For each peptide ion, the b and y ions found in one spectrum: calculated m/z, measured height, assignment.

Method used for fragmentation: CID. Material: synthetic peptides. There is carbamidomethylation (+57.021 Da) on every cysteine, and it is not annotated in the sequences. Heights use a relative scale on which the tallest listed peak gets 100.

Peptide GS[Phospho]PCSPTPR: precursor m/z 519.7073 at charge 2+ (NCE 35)
175.12 2 y1
225.03 3 b2
272.17 10 y2
359.17 1 y6(2+)
373.22 3 y3
407.70 100 y7(2+)
470.27 95 y4
482.11 16 b4
491.20 3 y8(2+)
557.30 23 y5
569.14 6 b5
717.33 4 y6
767.24 5 b7
814.39 8 y7

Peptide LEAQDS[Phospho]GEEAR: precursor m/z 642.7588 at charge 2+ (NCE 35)
243.13 33 b2
246.16 16 y2
314.17 11 b3
375.20 19 y3
442.23 10 b4
486.18 4 y8(2+)
504.24 12 y4
521.70 100 y9(2+)
557.26 19 b5
561.26 16 y5
586.22 11 y10(2+)
728.26 24 y6
843.29 33 y7
910.32 5 b8
971.35 2 y8
1039.36 4 b9
1042.38 52 y9
1110.40 2 b10

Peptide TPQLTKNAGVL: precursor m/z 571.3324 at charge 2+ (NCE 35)
199.11 4 b2
231.17 5 y2
288.19 2 y3
327.17 6 b3
359.23 1 y4
427.74 2 b8(2+)
440.25 29 b4
456.25 12 b9(2+)
472.28 10 y9(2+)
473.27 2 y5
505.79 100 b10(2+)
520.81 54 y10(2+)
541.30 24 b5
601.37 14 y6
669.39 8 b6
702.41 37 y7
783.44 3 b7
815.50 19 y8
854.47 9 b8
911.49 24 b9
943.56 8 y9
1010.56 12 b10

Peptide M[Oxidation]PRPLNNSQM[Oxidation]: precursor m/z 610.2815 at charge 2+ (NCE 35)
245.10 3 b2
294.11 18 y2
363.19 5 b6(2+)
381.14 26 y3
401.20 50 b3
420.21 6 b7(2+)
463.73 15 b8(2+)
488.24 5 y8(2+)
495.19 26 y4
498.25 3 b4
527.76 56 b9(2+)
536.76 8 y9(2+)
725.38 40 b6
819.37 55 y7
839.42 54 b7
926.45 49 b8
975.47 7 y8
1054.51 100 b9
1072.52 1 y9

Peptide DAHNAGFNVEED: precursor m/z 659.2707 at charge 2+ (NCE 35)
263.09 7 y2
283.62 4 b6(2+)
324.13 1 b3
357.15 9 b7(2+)
392.13 11 y3
414.18 51 b8(2+)
438.17 5 b4
463.71 6 b9(2+)
491.20 11 y4
509.21 10 b5
528.23 32 b10(2+)
566.23 20 b6
592.75 100 b11(2+)
601.76 76 y11(2+)
605.24 20 y5
713.30 22 b7
752.31 3 y6
809.33 5 y7
827.34 19 b8
880.37 2 y8
926.41 62 b9
1055.45 48 b10
1131.47 2 y10

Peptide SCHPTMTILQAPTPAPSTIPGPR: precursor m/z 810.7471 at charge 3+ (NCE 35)
385.13 1 b3
412.73 24 y8(2+)
426.25 30 y4
496.78 52 y10(2+)
521.25 3 b9(2+)
539.33 4 y5
547.30 3 y11(2+)
583.23 1 b5
585.28 11 b10(2+)
595.83 100 y12(2+)
620.79 62 b11(2+)
631.35 23 y13(2+)
640.38 4 y6
669.32 8 b12(2+)
695.38 8 y14(2+)
714.27 3 b6
719.84 48 b13(2+)
727.41 1 y7
751.92 6 y15(2+)
768.37 3 b14(2+)
803.89 3 b15(2+)
824.46 48 y8
895.50 11 y9
928.40 10 b8
946.46 1 b18(2+)
992.55 72 y10
1003.00 32 b19(2+)
1023.56 3 y20(2+)
1041.49 13 b9
1093.60 7 y11
1169.54 13 b10
1172.10 6 y22(2+)
1190.65 85 y12
1240.58 62 b11
1261.69 6 y13
1438.68 13 b13

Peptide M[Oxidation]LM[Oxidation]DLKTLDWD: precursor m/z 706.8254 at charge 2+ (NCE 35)
320.12 15 y2
408.16 6 b3
433.21 3 b7(2+)
435.15 9 y3
503.25 6 y8(2+)
523.19 15 b4
547.27 15 b9(2+)
548.24 9 y4
576.77 18 y9(2+)
633.31 6 y10(2+)
636.27 33 b5
640.31 100 b10(2+)
649.28 36 y5
764.37 9 b6
777.38 24 y6
865.42 9 b7
890.46 12 y7
978.50 18 b8
1005.49 15 y8
1093.53 45 b9
1152.52 9 y9

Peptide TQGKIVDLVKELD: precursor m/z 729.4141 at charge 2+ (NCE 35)
230.11 7 b2
287.14 3 b3
314.19 1 b6(2+)
358.71 2 y6(2+)
371.71 13 b7(2+)
376.17 4 y3
415.23 7 b4
428.25 2 b8(2+)
504.27 38 y4
522.30 1 y9(2+)
528.31 17 b5
541.83 7 b10(2+)
586.35 4 y10(2+)
603.33 17 y5
606.35 61 b11(2+)
614.86 12 y11(2+)
627.38 26 b6
662.90 100 b12(2+)
678.89 4 y12(2+)
716.42 22 y6
742.41 21 b7
831.45 19 y7
855.49 15 b8
930.51 22 y8
954.56 67 b9
1043.60 17 y9
1082.66 18 b10
1171.69 2 y10
1211.70 3 b11
1228.71 13 y11

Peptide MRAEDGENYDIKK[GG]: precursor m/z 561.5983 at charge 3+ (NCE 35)
251.67 4 y3(2+)
261.16 14 y1
288.15 4 b2
302.13 2 b5(2+)
309.18 2 y4(2+)
359.19 1 b3
389.25 24 y2
390.72 16 y5(2+)
395.16 10 b7(2+)
447.74 25 y6(2+)
452.18 28 b8(2+)
488.23 9 b4
502.33 42 y3
512.26 10 y7(2+)
533.72 41 b9(2+)
540.77 16 y8(2+)
591.23 25 b10(2+)
598.28 2 y9(2+)
603.26 18 b5
617.36 100 y4
647.77 8 b11(2+)
660.28 8 b6
698.32 1 y11(2+)
711.82 5 b12(2+)
776.37 26 y12(2+)
780.43 30 y5
789.32 38 b7
894.47 9 y6
903.36 26 b8
1066.43 1 b9
1181.45 3 b10
1294.54 4 b11

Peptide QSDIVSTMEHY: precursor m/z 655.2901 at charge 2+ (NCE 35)
216.10 2 b2
319.14 4 y2
331.12 4 b3
444.21 8 b4
448.18 5 y3
543.28 11 b5
547.74 2 y9(2+)
564.75 35 b10(2+)
579.22 16 y4
630.31 3 b6
680.27 16 y5
731.36 7 b7
767.30 100 y6
866.37 53 y7
979.46 6 y8
1094.48 7 y9
1128.50 5 b10
1181.51 2 y10

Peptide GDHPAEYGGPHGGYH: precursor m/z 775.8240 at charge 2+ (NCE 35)
310.11 23 b3
319.14 3 y2
376.16 4 y3
391.17 1 y8(2+)
433.18 18 y4
442.68 3 b9(2+)
478.20 5 b5
537.23 3 y10(2+)
570.24 8 y5
607.25 21 b6
616.76 6 b13(2+)
621.27 52 y12(2+)
667.29 17 y6
689.80 100 y13(2+)
698.29 34 b14(2+)
724.32 16 y7
747.31 4 y14(2+)
770.31 2 b7
781.34 9 y8
827.33 11 b8
884.35 7 b9
944.40 39 y9
981.41 2 b10
1073.44 17 y10
1118.46 19 b11
1144.48 20 y11
1175.49 8 b12
1232.51 1 b13
1241.53 96 y12
1378.59 2 y13
1395.57 20 b14

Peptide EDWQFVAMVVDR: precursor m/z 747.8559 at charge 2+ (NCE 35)
290.15 9 y2
389.21 31 y3
395.22 6 y7(2+)
431.16 4 b3
488.28 41 y4
532.78 2 y9(2+)
559.21 9 b4
619.32 44 y5
625.82 16 y10(2+)
683.33 5 y11(2+)
690.36 100 y6
706.28 22 b5
789.43 44 y7
805.35 28 b6
876.39 18 b7
936.50 48 y8
1007.43 18 b8
1064.56 16 y9
1106.50 22 b9
1205.57 11 b10
1250.64 3 y10
1320.59 4 b11

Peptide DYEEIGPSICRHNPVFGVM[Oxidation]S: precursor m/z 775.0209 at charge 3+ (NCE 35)
253.09 5 y2
279.10 5 b2
408.14 4 b3
409.18 4 y4
537.18 16 b4
556.24 8 y5
580.29 1 y10(2+)
650.27 19 b5
655.31 1 y6
660.30 5 y11(2+)
660.80 5 b11(2+)
707.29 16 b6
716.84 3 y12(2+)
729.33 3 b12(2+)
752.36 7 y7
760.36 9 y13(2+)
786.35 5 b13(2+)
808.89 23 y14(2+)
837.40 88 y15(2+)
866.41 1 y8
884.41 28 b15(2+)
891.37 3 b8
893.94 30 y16(2+)
958.46 39 y17(2+)
986.45 12 b17(2+)
1003.47 5 y9
1004.46 5 b9
1022.98 36 y18(2+)
1035.99 100 b18(2+)
1109.51 16 b19(2+)

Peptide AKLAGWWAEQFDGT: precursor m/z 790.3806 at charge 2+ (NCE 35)
313.22 2 b3
384.26 14 b4
439.18 9 y4
441.28 5 b5
567.24 21 y5
571.29 7 b10(2+)
627.36 70 b6
644.83 7 b11(2+)
696.28 21 y6
702.34 100 b12(2+)
730.85 44 b13(2+)
754.86 28 y13(2+)
767.32 47 y7
813.44 44 b7
884.48 37 b8
953.40 58 y8
1013.52 42 b9
1139.48 5 y9
1141.58 35 b10
1196.50 23 y10
1267.54 7 y11
1288.65 21 b11
1380.62 9 y12
1403.67 7 b12